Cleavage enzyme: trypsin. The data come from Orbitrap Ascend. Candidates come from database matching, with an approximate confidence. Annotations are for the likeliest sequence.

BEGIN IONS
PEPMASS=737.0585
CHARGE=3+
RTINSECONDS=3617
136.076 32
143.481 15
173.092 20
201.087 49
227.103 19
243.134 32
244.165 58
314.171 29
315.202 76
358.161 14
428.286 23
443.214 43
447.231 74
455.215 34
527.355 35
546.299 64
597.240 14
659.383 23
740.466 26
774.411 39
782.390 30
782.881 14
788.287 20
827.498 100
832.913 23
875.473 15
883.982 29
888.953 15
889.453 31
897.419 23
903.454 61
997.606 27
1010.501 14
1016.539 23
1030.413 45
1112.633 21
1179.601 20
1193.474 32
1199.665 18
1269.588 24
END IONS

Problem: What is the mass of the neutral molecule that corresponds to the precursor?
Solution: Evaluating 3 × (m/z − 1.00728) gives 2208.154 Da.

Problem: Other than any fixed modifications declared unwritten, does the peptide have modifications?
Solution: Yes, this peptide carries deamidation on N11.

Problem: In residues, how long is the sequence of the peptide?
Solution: 21 residues.

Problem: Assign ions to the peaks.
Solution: 244.165: y2 +PK, 315.202: y3 +A, 428.286: y4 +I, 527.355: y5 +V, 740.466: y7 +NV, 827.498: y8 +S, 997.606: y10 +GL, 1112.633: y11 +N[Deamidated], 1199.665: y12 +S, 883.982: y17++, 201.087: b2 +AE, 314.171: b3 +I, 443.214: b4 +E, 782.390: b7 +PEI, 897.419: b8 +D, 1010.501: b9 +L, 1269.588: b12 +SN[Deamidated]G, 875.473: y17-NH3++, 173.092: a2, 227.103: int EP, 243.134: int EI, 358.161: int EID, 455.215: int PEID

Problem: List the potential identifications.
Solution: AEIEPEIDLSN[Deamidated]GLSNVVIAPK
Confidence: 99%
Other candidates: none